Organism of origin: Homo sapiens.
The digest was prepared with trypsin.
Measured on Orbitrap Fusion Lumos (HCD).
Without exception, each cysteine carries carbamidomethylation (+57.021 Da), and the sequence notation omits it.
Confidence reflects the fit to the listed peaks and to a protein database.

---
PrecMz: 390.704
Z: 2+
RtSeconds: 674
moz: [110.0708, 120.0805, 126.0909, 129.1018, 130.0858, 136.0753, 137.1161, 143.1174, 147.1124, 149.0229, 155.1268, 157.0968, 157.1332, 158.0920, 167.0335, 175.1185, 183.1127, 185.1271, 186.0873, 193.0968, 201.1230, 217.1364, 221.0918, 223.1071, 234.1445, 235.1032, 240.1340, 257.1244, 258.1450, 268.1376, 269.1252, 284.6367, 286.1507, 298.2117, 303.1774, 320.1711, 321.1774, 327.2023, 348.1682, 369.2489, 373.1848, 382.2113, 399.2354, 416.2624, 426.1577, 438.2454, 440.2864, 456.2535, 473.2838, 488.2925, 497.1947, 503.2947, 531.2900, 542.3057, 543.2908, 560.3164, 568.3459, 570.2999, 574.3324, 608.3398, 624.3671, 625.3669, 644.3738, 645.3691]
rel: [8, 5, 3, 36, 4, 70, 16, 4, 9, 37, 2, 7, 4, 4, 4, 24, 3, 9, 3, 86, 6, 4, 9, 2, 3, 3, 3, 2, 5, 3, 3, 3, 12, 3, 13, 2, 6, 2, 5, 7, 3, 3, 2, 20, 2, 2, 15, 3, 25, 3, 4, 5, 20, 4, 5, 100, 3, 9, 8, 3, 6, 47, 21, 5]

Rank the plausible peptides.
GYSGLQR
ID confidence: 99%

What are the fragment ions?
175.1185,y1
303.1774,y2
416.2624,y3
473.2838,y4
560.3164,y5
221.0918,b2
158.0920,y1-17
286.1507,y2-17
399.2354,y3-17
456.2535,y4-17
542.3057,y5-18
543.2908,y5-17
193.0968,a2
240.1340,SGL-18 internal
258.1450,SGL internal
136.0753,imm(Y)

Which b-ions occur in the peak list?
b2.

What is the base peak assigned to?
The ion at m/z 560.3164 is y5, corresponding to the last 5 residues (SGLQR), charge 1+.